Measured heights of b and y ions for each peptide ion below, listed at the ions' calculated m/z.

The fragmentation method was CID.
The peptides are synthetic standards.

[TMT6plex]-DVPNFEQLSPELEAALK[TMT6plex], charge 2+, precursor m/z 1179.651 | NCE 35
345.20 / 9 = b1+, 376.28 / 12 = y1+, 444.27 / 18 = b2+, 489.36 / 13 = y2+
560.40 / 10 = y3+, 631.43 / 19 = y4+, 655.36 / 8 = b4+, 760.48 / 8 = y5+
802.43 / 12 = b5+, 873.56 / 13 = y6+, 931.47 / 20 = b6+, 958.02 / 5 = y15++
1002.60 / 5 = y7+, 1059.53 / 27 = b7+, 1099.66 / 100 = y8+, 1186.69 / 9 = y9+
1259.65 / 50 = b9+, 1299.77 / 14 = y10+, 1356.70 / 1 = b10+, 1427.83 / 12 = y11+
1485.74 / 7 = b11+, 1556.87 / 8 = y12+, 1598.83 / 5 = b12+, 1703.94 / 6 = y13+
1727.87 / 8 = b13+, 1798.91 / 3 = b14+, 1869.94 / 6 = b15+, 1915.04 / 31 = y15+
1983.03 / 5 = b16+

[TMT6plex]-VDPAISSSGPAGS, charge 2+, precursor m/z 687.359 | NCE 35
329.24 / 2 = b1+, 331.16 / 9 = y4+, 388.18 / 13 = y5+, 444.27 / 11 = b2+
475.21 / 12 = y6+, 541.32 / 5 = b3+, 562.25 / 23 = y7+, 612.36 / 21 = b4+
649.28 / 100 = y8+, 725.44 / 94 = b5+, 762.36 / 6 = y9+, 812.47 / 28 = b6+
833.40 / 3 = y10+, 899.50 / 17 = b7+, 930.45 / 7 = y11+, 986.54 / 20 = b8+
1043.56 / 25 = b9+, 1045.48 / 3 = y12+, 1211.65 / 2 = b11+

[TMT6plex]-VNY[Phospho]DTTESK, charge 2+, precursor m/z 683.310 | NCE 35
234.14 / 34 = y2+, 283.15 / 1 = y5++, 329.24 / 16 = b1+, 340.66 / 62 = y6++
363.19 / 20 = y3+, 443.28 / 22 = b2+, 462.17 / 4 = y7++, 464.24 / 43 = y4+
519.19 / 7 = y8++, 565.28 / 74 = y5+, 801.34 / 100 = b4+, 902.39 / 17 = b5+
923.34 / 16 = y7+, 1003.43 / 18 = b6+, 1037.38 / 8 = y8+, 1132.48 / 69 = b7+
1219.51 / 7 = b8+

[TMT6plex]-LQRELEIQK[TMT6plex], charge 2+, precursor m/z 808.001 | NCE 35
343.25 / 14 = b1+, 376.28 / 51 = y1+, 435.27 / 1 = b5++, 471.31 / 15 = b2+
499.80 / 7 = b6++, 504.33 / 37 = y2+, 556.34 / 4 = b7++, 572.85 / 8 = y7++
617.42 / 90 = y3+, 620.37 / 14 = b8++, 627.41 / 22 = b3+, 636.88 / 7 = y8++
746.46 / 25 = y4+, 756.46 / 24 = b4+, 859.55 / 35 = y5+, 869.54 / 19 = b5+
988.59 / 30 = y6+, 998.58 / 100 = b6+, 1111.67 / 27 = b7+, 1144.69 / 6 = y7+
1239.73 / 40 = b8+, 1272.75 / 5 = y8+

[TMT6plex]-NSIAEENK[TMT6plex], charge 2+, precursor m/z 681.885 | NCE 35
344.21 / 30 = b1+, 376.28 / 30 = y1+, 431.25 / 58 = b2+, 490.32 / 60 = y2+
544.33 / 50 = b3+, 615.37 / 35 = b4+, 619.36 / 60 = y3+, 744.41 / 58 = b5+
748.40 / 30 = y4+, 819.44 / 100 = y5+, 873.45 / 58 = b6+, 932.53 / 35 = y6+
987.49 / 18 = b7+, 1019.56 / 40 = y7+

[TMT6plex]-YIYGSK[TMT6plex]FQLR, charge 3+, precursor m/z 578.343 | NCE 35
175.12 / 8 = y1+, 288.20 / 2 = y2+, 393.23 / 15 = b1+, 416.26 / 2 = y3+
504.31 / 35 = y6++, 506.32 / 27 = b2+, 532.82 / 8 = y7++, 563.33 / 35 = y4+
585.85 / 30 = b6++, 614.36 / 25 = y8++, 659.38 / 32 = b7++, 669.38 / 8 = b3+
670.90 / 27 = y9++, 723.41 / 100 = b8++, 726.40 / 5 = b4+, 779.96 / 65 = b9++
813.43 / 2 = b5+, 1064.64 / 2 = y7+

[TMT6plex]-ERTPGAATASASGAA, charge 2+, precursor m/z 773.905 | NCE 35
305.15 / 3 = y4+, 359.21 / 6 = b1+, 376.18 / 1 = y5+, 456.76 / 8 = b7++
463.21 / 3 = y6+, 507.28 / 16 = b8++, 515.31 / 9 = b2+, 534.25 / 6 = y7+
542.80 / 27 = b9++, 586.32 / 63 = b10++, 594.80 / 3 = y14++, 616.36 / 9 = b3+
621.84 / 78 = b11++, 635.30 / 4 = y8+, 665.35 / 100 = b12++, 706.34 / 5 = y9+
713.41 / 5 = b4+, 841.47 / 8 = b6+, 912.51 / 11 = b7+, 931.45 / 8 = y12+
1013.56 / 5 = b8+, 1032.50 / 3 = y13+, 1084.59 / 9 = b9+, 1171.63 / 5 = b10+
1188.60 / 3 = y14+, 1242.66 / 4 = b11+, 1329.70 / 1 = b12+

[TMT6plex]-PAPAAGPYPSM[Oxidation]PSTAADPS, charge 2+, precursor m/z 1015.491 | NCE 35
318.13 / 3 = y3+, 389.17 / 2 = y4+, 398.26 / 9 = b2+, 460.20 / 3 = y5+
561.25 / 3 = y6+, 566.35 / 19 = b4+, 637.39 / 24 = b5+, 694.41 / 9 = b6+
745.34 / 39 = y8+, 791.46 / 2 = b7+, 892.37 / 9 = y9+, 954.52 / 100 = b8+
979.40 / 12 = y10+, 1051.58 / 2 = b9+, 1076.46 / 50 = y11+, 1138.61 / 9 = b10+
1285.64 / 81 = b11+, 1336.57 / 4 = y13+, 1382.70 / 1 = b12+, 1393.59 / 13 = y14+
1464.63 / 7 = y15+, 1469.73 / 7 = b13+, 1570.78 / 4 = b14+, 1632.72 / 5 = y17+
1641.81 / 6 = b15+, 1712.85 / 12 = b16+, 1827.88 / 31 = b17+

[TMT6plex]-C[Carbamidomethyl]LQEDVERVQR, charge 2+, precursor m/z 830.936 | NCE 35
303.18 / 1 = y2+, 390.20 / 9 = b1+, 393.73 / 1 = y6++, 402.25 / 13 = y3+
503.28 / 7 = b2+, 558.35 / 20 = y4+, 630.32 / 30 = b8++, 631.34 / 15 = b3+
636.34 / 4 = y10++, 679.85 / 4 = b9++, 687.39 / 5 = y5+, 743.88 / 30 = b10++
760.39 / 26 = b4+, 786.46 / 72 = y6+, 875.41 / 100 = b5+, 901.48 / 20 = y7+
974.48 / 7 = b6+, 1030.53 / 2 = y8+, 1103.52 / 29 = b7+, 1158.59 / 3 = y9+
1259.63 / 6 = b8+, 1271.67 / 3 = y10+, 1358.69 / 2 = b9+, 1486.75 / 28 = b10+